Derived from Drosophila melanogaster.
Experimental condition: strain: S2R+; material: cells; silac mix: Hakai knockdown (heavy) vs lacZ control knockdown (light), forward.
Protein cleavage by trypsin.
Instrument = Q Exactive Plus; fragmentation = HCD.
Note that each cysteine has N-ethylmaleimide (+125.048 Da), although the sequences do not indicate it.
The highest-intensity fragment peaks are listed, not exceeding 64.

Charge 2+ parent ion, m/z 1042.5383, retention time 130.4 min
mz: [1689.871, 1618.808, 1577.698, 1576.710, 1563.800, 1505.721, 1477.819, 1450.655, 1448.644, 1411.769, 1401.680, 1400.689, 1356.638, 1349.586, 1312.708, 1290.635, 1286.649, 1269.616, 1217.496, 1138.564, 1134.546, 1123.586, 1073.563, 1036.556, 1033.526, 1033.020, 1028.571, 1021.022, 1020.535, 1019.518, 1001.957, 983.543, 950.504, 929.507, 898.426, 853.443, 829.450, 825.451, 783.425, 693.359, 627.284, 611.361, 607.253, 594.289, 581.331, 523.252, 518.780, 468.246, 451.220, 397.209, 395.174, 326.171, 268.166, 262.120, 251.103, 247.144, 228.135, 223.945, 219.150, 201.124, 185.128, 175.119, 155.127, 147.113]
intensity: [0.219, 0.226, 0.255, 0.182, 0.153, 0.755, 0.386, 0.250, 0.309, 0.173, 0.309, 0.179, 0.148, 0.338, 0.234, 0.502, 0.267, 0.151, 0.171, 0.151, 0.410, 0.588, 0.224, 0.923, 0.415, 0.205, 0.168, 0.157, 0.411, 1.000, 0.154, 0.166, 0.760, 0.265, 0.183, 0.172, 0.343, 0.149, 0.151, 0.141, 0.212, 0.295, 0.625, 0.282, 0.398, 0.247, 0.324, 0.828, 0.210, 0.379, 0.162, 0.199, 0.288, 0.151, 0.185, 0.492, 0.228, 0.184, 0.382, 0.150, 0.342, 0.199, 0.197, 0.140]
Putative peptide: CR(+10.01)PDLLISESTYATTIR(+10.01) [0.50]; else something else [0.50]
Observed mass: 2083.062 Da
Annotation:
185.128 y1+
395.174 b2+
607.253 b4+
1033.526 b8+
1138.564 y10+
1477.819 y13+
1689.871 y15+